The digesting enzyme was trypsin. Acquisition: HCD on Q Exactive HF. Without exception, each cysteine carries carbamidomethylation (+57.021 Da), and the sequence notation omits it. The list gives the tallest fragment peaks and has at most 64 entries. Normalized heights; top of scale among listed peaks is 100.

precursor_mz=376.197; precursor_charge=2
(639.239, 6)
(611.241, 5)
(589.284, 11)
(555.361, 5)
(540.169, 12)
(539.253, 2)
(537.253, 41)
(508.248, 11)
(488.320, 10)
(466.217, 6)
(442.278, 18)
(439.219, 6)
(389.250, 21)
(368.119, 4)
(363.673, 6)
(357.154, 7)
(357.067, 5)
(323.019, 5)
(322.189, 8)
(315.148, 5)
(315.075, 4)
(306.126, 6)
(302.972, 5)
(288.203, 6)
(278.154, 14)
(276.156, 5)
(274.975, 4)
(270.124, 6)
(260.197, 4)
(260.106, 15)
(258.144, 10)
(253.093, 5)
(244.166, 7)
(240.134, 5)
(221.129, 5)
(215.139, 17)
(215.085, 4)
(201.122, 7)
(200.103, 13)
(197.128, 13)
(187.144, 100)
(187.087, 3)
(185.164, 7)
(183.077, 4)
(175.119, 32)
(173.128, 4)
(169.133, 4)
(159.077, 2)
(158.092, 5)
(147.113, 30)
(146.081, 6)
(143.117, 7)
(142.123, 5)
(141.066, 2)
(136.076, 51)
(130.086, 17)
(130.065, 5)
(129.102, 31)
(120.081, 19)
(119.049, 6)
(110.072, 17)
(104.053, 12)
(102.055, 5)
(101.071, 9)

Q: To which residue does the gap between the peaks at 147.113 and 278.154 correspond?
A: gap=131.041; residue=methionine (M); residue mass=131.040

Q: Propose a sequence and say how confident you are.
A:
  TIAGMMK (highly likely, 95%)

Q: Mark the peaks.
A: 147.113 y1, 278.154 y2, 466.217 y4, 537.253 y5, 215.139 b2, 129.102 y1-18, 130.086 y1-17, 197.128 b2-18, 187.144 a2, 260.106 int(AGM), 104.053 immonium M

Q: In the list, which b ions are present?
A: b2.

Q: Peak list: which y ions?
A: y1, y2, y4 and y5.